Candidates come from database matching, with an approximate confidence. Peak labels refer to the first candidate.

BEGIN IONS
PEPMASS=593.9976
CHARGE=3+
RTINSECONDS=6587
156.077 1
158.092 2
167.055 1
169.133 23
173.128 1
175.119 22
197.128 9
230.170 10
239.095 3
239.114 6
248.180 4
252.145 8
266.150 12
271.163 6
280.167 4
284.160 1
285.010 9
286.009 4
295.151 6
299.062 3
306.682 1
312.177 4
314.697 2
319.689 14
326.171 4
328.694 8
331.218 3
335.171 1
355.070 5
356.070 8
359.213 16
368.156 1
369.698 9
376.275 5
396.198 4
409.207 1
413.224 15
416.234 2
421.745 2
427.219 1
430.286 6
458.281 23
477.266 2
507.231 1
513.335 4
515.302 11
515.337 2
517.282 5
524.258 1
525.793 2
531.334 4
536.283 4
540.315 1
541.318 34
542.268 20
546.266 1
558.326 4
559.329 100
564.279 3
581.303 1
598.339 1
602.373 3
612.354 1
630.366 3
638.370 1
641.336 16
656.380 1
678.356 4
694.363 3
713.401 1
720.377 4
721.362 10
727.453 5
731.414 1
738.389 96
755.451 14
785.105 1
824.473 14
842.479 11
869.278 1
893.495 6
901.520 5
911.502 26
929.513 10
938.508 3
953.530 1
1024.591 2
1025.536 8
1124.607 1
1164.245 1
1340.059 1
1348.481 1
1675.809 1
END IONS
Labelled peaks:
- 175.119: y1
- 312.177: y2
- 413.224: y3
- 542.268: y4
- 641.336: y5
- 738.389: y6
- 369.698: y6++
- 938.508: y8
- 1025.536: y9
- 1124.607: y10
- 359.213: b1
- 458.281: b2
- 559.329: b3
- 656.380: b4
- 755.451: b5
- 842.479: b6
- 929.513: b7
- 158.092: y1-NH3
- 295.151: y2-NH3
- 396.198: y3-NH3
- 524.258: y4-H2O
- 720.377: y6-H2O
- 721.362: y6-NH3
- 541.318: b3-H2O
- 638.370: b4-H2O
- 824.473: b6-H2O
- 911.502: b7-H2O
- 1024.591: b8-H2O
- 331.218: a1
- 430.286: a2
- 531.334: a3
- 727.453: a5
- 901.520: a7
- 169.133: internal PV-CO
- 197.128: internal PV
- 239.114: internal TH
- 266.150: internal PVS-H2O
- 284.160: internal PVS
- 326.171: internal PVE
- 368.156: internal ETH
- 427.219: internal PVET
- 564.279: internal PVETH
- 230.170: intact tag
Best match: [TMT6plex]-EVTPVSSIPVETHR
ID confidence: very strong, 99%
Elemental formula: C75[13C]4H131N20[15N]O25; Monoisotopic mass: 1778.9730 Da; Explained intensity: 78%; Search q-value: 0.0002; Observed mass: 1778.971 Da

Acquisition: Derived from Homo sapiens. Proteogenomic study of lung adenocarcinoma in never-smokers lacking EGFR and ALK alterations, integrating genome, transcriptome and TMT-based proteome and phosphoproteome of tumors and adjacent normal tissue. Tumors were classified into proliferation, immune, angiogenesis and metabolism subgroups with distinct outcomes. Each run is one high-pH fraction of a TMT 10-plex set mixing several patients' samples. Conditions of this sample: material: lung tissue; clinical group: never-smoker lung adenocarcinoma without EGFR or ALK alteration; extract: tryptic peptides, high-pH reversed-phase fraction, global proteome; fraction: 3. Cleaved with trypsin. How were the spectra acquired? On Q Exactive, using HCD.